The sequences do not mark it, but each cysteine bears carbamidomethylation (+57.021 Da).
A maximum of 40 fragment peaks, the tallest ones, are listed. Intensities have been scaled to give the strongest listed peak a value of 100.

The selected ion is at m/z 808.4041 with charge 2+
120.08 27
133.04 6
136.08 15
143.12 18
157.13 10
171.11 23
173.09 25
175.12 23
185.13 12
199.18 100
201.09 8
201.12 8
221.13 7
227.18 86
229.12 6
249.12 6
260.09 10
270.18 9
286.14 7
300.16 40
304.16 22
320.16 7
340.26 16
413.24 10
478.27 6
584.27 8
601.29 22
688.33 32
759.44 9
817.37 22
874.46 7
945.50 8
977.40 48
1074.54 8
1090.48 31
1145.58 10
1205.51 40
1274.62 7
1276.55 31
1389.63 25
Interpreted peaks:
- immonium C(cam), 133.04
- internal LA-CO, 157.13
- internal AE-CO, 173.09
- y1, 175.12
- internal LA, 185.13
- a2, 199.18
- internal AE, 201.09
- internal DL-CO, 201.12
- b2, 227.18
- internal DL, 229.12
- internal LAD, 300.16
- y2, 304.16
- b3, 340.26
- internal ILAD, 413.24
- y5-NH3, 584.27
- y5, 601.29
- y6, 688.33
- y7, 817.37
- y8, 977.40
- y9, 1090.48
- y10, 1205.51
- y11, 1276.55
- y12, 1389.63
Possible peptides:
1) LILADLCESPAEER 99%
Chemical formula: C68H114N18O25S
Monoisotopic mass: 1614.7923 Da
Precursor mass error: +0.8 ppm
Intensity explained: 77%
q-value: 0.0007
Protein: histidine kinase (Synpcc7942_2242, Q31KZ7)
Residues: 98-111
Observed mass: 1614.794 Da
Specificity: one end was not made by the enzyme

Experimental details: Sample species: Synechococcus elongatus PCC 7942 = FACHB-805. Conditions of this sample: strain: PCC 7942; material: isolated thylakoid membranes; genotype: wild type; medium: BG11; treatment: growth light (40 µmol photons m-2 s-1); time: 14 days. Cleavage enzyme: trypsin. Spectra were acquired on Q Exactive.